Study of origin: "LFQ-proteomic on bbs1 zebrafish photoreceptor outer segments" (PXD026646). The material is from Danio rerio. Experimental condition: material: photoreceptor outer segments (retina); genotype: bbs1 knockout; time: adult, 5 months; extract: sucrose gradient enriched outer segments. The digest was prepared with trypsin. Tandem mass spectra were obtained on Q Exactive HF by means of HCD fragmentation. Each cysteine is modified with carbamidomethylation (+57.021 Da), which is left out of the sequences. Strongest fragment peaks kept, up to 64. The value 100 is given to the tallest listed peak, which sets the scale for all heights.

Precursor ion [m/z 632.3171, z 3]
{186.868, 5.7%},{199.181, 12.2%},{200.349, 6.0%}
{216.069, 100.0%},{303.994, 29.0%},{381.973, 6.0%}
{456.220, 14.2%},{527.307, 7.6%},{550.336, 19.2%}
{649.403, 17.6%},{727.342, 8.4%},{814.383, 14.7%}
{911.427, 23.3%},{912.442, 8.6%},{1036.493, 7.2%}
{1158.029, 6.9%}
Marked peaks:
456.220 y9 2+
550.336 b5
649.403 b6
727.342 y7
814.383 y8
911.427 y9
Putative IDs:
- HISLVVYGDPSGYSAMAK (90%)
Molecular formula: C85H131N21O26S
Monoisotopic mass: 1893.9295 Da
Precursor error: -0.0 ppm
Intensity explained: 34%
Cleavages seen: 5 of 17
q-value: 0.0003
Protein match: Alpha-aminoadipic semialdehyde synthase, mitochondrial isoform X1 (aass, A0AC58IVD6)
Residues: 864-881
Protein's organism: Danio rerio
Order not shown by the fragments: H1-V5, Y7-D9, G12-K18